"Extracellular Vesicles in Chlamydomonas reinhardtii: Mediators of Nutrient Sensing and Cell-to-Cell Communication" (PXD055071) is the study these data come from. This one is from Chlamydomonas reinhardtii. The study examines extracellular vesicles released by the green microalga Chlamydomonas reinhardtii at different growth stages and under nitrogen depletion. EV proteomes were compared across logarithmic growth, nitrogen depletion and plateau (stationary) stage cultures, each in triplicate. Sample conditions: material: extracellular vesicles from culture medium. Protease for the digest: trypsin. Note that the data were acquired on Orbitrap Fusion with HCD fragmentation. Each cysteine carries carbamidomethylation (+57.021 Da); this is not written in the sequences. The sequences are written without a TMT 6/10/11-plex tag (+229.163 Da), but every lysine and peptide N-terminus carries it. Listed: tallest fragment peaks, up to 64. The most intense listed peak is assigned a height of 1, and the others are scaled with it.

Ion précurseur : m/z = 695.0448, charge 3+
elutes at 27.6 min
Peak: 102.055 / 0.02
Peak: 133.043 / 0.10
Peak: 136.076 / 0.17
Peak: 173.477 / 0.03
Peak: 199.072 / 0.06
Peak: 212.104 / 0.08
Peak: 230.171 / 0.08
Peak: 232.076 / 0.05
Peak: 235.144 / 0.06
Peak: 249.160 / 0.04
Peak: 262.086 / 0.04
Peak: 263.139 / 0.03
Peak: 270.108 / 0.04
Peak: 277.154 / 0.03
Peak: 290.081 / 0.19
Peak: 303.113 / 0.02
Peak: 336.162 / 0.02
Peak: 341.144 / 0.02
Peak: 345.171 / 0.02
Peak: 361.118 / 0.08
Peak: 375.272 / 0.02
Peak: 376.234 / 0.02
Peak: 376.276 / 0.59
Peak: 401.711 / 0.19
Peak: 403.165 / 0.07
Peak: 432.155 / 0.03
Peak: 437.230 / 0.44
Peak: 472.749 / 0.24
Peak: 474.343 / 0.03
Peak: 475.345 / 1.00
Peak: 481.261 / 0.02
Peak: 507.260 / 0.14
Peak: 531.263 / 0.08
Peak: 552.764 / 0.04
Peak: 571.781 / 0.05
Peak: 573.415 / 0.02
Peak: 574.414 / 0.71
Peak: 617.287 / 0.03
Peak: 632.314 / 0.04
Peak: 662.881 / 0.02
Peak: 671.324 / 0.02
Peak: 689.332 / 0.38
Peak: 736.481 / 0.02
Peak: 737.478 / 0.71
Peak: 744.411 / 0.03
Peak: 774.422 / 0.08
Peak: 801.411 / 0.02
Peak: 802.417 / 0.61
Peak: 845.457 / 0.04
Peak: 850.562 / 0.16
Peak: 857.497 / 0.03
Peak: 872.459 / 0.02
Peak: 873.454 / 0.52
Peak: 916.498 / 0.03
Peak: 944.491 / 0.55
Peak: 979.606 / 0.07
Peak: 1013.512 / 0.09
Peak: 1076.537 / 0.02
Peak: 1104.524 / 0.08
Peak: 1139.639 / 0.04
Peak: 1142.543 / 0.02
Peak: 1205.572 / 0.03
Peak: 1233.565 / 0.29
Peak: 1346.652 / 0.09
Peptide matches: {"EGDTGLAACELYVVK": "near certain"}
Modifications: only the fixed ones | Monoisotopic mass: 2082.1073 Da | Precursor error: +2.5 ppm | Explained intensity: 80% | Bonds covered: 12 of 14 | Residues whose order the peaks leave open: E1-D3
Peaks accounted for: y2 = 475.345, y3 = 574.414, y4 = 737.478, b6 = 802.417, y1 = 376.276, b8 = 944.491, b7 = 873.454, b5 = 689.332, b10 = 1233.565, int. CE = 290.081, Imm-Y = 136.076, y5 = 850.562, Imm-C(cam) = 133.043, b11 = 1346.652, a6 = 774.422, int. ACE = 361.118, whole tag = 230.171, b3 = 531.263, b9 = 1104.524, int. CEL = 403.165, y6 = 979.606, int. YV-CO = 235.144, int. AC = 232.076, b4 = 632.314, y7 = 1139.639, int. CE-CO = 262.086, a7 = 845.457, int. LY-CO = 249.160, int. AACE = 432.155, a10 = 1205.572, int. YV = 263.139, int. LY = 277.154, a8 = 916.498, Imm-E = 102.055, b5-H2O = 671.324, int. AAC = 303.113